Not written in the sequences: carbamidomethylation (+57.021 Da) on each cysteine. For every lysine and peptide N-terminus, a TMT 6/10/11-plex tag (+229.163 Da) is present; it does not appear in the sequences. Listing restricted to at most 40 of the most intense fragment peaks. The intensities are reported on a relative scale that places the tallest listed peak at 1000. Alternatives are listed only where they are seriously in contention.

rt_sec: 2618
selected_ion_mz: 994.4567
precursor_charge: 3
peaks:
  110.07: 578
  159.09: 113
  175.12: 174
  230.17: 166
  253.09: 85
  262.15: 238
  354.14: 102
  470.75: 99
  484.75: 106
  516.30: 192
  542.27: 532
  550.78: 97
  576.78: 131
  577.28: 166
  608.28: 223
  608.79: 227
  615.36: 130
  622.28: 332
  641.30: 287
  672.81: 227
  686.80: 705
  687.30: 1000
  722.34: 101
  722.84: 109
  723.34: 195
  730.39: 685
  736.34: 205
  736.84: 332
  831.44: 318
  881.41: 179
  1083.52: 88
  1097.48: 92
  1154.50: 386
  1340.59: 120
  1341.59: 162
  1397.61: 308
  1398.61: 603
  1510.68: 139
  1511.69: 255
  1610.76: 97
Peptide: TGQVDTHDCEVLGWGSESAGFQESR
Posterior probability: 0.99
Next best: none
PTMs: only the fixed ones
Formula: C122[13C]4H190N35[15N]O46S
Monoisotopic mass: 2980.3460 Da
Mass error: +0.8 ppm
Bonds covered: 17 of 24
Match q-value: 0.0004
Taxon: Rattus norvegicus
Order taken from the database: T1-Q3, S16-E17, S18-A19, G20-E23
What each peak is:
H immonium	110.07
W immonium	159.09
y1	175.12
tag ion	230.17
internal HD	253.09
y2	262.15
internal DTH	354.14
b7^2+	484.75
b3	516.30
b8^2+	542.27
b4	615.36
b9^2+	622.28
b10^2+	686.80
b10^2+ 13C	687.30
y6	723.34
b5	730.39
b11^2+	736.34
b11^2+ 13C	736.84
b6	831.44
y8	881.41
b8	1083.52
y10	1097.48
y11	1154.50
y12	1340.59
y12 13C	1341.59
y13	1397.61
y14	1510.68

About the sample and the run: Species of origin: Rattus norvegicus. Heated tissue or blood lysates processed with modified SP3, trypsin digestion, TMT10 labelling; shotgun LC-MS/MS on Q Exactive and Orbitrap Fusion Lumos. Digestion: trypsin. Peptide fragmentation: HCD.